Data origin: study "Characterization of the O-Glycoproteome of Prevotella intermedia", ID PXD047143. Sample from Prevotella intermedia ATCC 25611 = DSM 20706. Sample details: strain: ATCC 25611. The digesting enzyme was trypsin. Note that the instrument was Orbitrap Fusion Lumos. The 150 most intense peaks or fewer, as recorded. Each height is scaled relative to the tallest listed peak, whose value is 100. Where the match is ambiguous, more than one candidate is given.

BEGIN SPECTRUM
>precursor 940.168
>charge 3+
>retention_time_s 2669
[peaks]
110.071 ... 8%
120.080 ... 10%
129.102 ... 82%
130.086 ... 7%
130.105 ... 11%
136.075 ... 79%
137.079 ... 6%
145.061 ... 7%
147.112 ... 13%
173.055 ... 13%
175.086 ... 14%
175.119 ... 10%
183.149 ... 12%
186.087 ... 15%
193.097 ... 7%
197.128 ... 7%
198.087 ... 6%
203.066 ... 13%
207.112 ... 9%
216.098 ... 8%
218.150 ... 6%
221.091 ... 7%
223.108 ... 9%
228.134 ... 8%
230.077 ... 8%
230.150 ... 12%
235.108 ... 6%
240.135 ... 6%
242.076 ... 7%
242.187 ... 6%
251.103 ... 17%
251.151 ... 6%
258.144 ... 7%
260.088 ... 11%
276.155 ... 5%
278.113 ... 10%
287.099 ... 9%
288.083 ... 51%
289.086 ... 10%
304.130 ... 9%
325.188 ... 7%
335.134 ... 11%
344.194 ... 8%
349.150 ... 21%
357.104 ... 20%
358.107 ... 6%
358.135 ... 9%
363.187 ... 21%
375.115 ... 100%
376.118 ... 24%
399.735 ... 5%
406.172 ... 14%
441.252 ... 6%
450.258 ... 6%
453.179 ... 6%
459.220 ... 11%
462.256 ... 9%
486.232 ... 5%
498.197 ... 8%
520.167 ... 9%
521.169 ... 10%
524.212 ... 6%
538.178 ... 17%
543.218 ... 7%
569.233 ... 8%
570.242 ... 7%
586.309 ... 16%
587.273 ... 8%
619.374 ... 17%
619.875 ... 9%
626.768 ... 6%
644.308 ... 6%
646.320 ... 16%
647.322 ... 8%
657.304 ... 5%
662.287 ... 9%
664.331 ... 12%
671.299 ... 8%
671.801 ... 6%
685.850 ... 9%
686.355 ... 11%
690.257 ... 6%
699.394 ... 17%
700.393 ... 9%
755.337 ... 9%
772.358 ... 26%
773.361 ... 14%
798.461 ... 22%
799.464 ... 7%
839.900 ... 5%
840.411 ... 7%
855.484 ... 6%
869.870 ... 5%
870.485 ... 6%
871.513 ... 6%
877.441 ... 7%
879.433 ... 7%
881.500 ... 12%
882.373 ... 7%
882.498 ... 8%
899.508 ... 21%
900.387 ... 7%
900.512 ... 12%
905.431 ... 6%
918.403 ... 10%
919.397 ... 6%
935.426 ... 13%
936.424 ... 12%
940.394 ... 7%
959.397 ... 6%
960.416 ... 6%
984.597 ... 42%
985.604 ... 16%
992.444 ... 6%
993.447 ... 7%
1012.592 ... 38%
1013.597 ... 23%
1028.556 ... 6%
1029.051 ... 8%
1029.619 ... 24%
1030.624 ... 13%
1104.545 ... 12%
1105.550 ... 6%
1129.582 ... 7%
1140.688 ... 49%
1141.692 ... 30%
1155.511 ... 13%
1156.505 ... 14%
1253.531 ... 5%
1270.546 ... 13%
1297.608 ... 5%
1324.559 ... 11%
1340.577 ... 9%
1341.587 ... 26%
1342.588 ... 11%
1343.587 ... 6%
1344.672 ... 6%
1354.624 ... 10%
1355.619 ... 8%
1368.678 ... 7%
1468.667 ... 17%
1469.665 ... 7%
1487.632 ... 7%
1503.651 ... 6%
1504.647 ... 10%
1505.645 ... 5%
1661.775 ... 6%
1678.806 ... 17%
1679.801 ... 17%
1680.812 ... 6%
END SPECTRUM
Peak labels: 147.112 y(1) | 276.155 y(2) | 363.187 y(3) | 462.256 y(4) | 664.331 y(5) | 877.441 y(7) | 1297.608 y(11) | 1354.624 y(12) | 1468.667 y(13) | 1678.806 y(15) | 839.900 y(15)++ | 586.309 b(5) | 699.394 b(6) | 798.461 b(7) | 399.735 b(7)++ | 899.508 b(8) | 450.258 b(8)++ | 1012.592 b(9) | 1140.688 b(10) | 619.374 b(11)++ | 1028.556 b(19)++ | 129.102 y(1)-H2O | 130.086 y(1)-NH3 | 258.144 y(2)-H2O | 646.320 y(5)-H2O | 1661.775 y(15)-NH3 | 881.500 b(8)-H2O | 441.252 b(8)-H2O++ | 871.513 a(8) | 984.597 a(9) | 325.188 PIN internal | 349.150 SFN internal | 358.135 NGGE internal | 120.080 imm. F | 130.105 y(1)-H2O isotope | 619.875 b(11)++ isotope | 647.322 y(5)-H2O isotope | 700.393 b(6) isotope | 799.464 b(7) isotope | 882.498 b(8)-H2O isotope | 900.512 b(8) isotope | 985.604 a(9) isotope | 1013.597 b(9) isotope | 1029.051 b(19)++ isotope | 1141.692 b(10) isotope | 1355.619 y(12) isotope | 1469.665 y(13) isotope | 1679.801 y(15) isotope | 1680.812 y(15) 2nd isotope
Peptide: RFPNAIVTIKPINGGESFNVW(ox)VSEK
Confidence: good
Mods: oxidation on W21
Elemental formula: C129H200N34O37
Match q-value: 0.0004
Stretches of unproven order: R1-A5, G15-F18